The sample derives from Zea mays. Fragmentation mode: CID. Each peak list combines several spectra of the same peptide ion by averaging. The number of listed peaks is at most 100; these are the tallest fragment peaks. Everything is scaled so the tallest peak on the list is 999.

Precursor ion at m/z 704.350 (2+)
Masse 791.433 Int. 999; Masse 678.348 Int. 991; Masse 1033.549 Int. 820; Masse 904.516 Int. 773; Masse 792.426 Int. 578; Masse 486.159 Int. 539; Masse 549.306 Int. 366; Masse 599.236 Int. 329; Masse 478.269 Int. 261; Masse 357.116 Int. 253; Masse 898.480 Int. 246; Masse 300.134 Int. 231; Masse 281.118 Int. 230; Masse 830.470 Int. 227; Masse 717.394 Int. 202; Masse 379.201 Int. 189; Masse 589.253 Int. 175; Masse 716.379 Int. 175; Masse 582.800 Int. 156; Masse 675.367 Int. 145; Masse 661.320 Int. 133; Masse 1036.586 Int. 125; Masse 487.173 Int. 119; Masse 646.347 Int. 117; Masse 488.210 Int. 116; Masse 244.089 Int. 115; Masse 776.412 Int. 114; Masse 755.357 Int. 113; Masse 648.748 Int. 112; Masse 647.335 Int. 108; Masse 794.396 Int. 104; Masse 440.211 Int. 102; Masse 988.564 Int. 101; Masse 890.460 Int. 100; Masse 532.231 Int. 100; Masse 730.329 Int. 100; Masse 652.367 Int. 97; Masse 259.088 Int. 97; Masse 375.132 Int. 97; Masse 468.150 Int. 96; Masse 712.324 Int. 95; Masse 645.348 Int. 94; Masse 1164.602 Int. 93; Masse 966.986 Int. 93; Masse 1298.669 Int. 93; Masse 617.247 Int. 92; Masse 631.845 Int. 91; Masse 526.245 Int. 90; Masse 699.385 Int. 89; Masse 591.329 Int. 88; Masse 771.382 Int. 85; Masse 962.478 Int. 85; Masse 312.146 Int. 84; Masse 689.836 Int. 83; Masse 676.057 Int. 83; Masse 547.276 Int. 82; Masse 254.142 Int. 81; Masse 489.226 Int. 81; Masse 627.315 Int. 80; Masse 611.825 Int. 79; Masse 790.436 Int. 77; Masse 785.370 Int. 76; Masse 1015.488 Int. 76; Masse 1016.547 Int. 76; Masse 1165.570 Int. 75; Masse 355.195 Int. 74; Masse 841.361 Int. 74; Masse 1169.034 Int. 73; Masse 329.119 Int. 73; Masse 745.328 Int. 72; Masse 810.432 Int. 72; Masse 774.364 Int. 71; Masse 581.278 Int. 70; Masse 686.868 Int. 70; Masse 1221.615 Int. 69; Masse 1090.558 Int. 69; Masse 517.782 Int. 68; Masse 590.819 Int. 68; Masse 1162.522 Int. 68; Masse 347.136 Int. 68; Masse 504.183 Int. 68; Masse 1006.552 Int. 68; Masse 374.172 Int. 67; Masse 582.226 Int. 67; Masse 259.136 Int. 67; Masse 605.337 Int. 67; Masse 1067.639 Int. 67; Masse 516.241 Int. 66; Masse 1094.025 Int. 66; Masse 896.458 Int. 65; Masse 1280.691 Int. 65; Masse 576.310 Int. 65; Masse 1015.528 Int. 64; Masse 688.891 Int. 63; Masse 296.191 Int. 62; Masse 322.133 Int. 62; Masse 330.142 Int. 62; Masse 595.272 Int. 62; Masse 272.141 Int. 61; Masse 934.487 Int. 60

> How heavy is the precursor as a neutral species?
The value is 1406.685 Da, the product of (m/z − 1.00728) and 2.

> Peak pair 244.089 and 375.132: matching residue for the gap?
The separation is 131.043, consistent with methionine (M) at residue mass 131.040.

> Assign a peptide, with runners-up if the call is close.
EGGMELLEAVGFR
Certainty: very high, 99%

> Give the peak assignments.
379.20 -> y3, 478.27 -> y4, 549.31 -> y5, 678.35 -> y6, 791.43 -> y7, 904.52 -> y8, 1033.55 -> y9, 1164.60 -> y10, 582.80 -> y10²⁺, 1221.62 -> y11, 244.09 -> b3, 375.13 -> b4, 617.25 -> b6, 730.33 -> b7, 661.32 -> y6-NH3, 1015.53 -> y9-H2O, 1016.55 -> y9-NH3, 357.12 -> b4-H2O, 486.16 -> b5-H2O, 599.24 -> b6-H2O, 712.32 -> b7-H2O, 841.36 -> b8-H2O, 347.14 -> a4, 589.25 -> a6, 374.17 -> int MEL, 792.43 -> y7+i

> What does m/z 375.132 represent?
m/z: 375.132 | Ion: b4 | Description: the first 4 residues (EGGM), charge 1+